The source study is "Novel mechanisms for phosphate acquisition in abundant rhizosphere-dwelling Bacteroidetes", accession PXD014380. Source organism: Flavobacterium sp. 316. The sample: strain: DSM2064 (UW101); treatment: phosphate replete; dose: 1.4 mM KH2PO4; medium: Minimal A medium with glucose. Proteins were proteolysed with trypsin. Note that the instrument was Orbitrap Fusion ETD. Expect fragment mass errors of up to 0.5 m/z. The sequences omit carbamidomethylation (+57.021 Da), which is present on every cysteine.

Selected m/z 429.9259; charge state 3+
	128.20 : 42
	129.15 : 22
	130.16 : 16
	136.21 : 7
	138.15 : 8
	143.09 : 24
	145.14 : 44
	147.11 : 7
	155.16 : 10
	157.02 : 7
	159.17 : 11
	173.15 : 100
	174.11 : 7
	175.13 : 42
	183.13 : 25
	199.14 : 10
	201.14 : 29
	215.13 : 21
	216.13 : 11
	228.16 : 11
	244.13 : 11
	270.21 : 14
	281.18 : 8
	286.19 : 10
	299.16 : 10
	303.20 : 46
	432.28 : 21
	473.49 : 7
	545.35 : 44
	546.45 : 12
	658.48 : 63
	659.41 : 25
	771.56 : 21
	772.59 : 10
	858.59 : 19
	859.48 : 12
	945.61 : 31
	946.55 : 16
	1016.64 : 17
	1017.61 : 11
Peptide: VTAASSILLEKR, probability 0.99
Mods: none
Molecular formula: C56H102N16O18
Calculated mass: 1286.7558 Da
Mass error: +0.1 ppm
Share of listed intensity explained: 67%
Bonds covered: 10 of 11
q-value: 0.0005
Precursor neutral mass: 1286.756 Da
Fragment ions:
m/z 157.02: y(1)-H2O+
m/z 173.15: a(2)+
m/z 175.13: y(1)+
m/z 183.13: b(2)-H2O+
m/z 201.14: b(2)+
m/z 244.13: a(3)+
m/z 286.19: y(2)-NH3+
m/z 303.20: y(2)+
m/z 432.28: y(3)+
m/z 473.49: y(8)++
m/z 545.35: y(4)+
m/z 546.45: y(4)+ isotope
m/z 658.48: y(5)+
m/z 659.41: y(5)+ isotope
m/z 771.56: y(6)+
m/z 772.59: y(6)+ isotope
m/z 858.59: y(7)+
m/z 859.48: y(7)+ isotope
m/z 945.61: y(8)+
m/z 946.55: y(8)+ isotope
m/z 1016.64: y(9)+
m/z 1017.61: y(9)+ isotope